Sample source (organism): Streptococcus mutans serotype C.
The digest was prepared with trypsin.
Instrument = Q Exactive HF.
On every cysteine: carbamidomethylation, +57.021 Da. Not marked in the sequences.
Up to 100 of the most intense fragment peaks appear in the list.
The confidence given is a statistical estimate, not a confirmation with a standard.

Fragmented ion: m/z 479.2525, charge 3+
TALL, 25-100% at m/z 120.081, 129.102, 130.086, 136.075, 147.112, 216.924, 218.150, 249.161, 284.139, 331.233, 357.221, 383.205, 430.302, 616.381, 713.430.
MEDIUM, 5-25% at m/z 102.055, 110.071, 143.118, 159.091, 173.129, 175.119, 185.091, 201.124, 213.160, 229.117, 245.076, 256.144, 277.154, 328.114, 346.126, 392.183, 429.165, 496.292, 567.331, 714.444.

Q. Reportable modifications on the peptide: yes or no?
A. No modifications to list.

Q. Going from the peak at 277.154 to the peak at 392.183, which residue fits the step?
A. With a residue mass of 115.027, aspartate (D) matches the gap of 115.029.

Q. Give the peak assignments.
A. 147.112: y1 +K, 218.150: y2 +A, 331.233: y3 +L, 430.302: y4 +V, 616.381: y5 +W, 713.430: y6 +P, 357.221: y6^2+, 277.154: b2 +YI, 392.183: b3 +D, 129.102: y1-H2O, 130.086: y1-NH3, 201.124: y2-NH3, 249.161: a2, 213.160: VL internal, 229.117: ID internal, 245.076: DE internal, 256.144: PW-CO internal, 284.139: PW internal, 328.114: DET-H2O internal, 346.126: DET internal, 383.205: PWV internal, 496.292: PWVL internal, 567.331: PWVLA internal, 102.055: imm E, 136.075: imm Y, 159.091: imm W

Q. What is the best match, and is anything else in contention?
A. YIDETTPWVLAK (secure, 99%)

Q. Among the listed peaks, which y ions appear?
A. y1, y2, y3, y4, y5 and y6.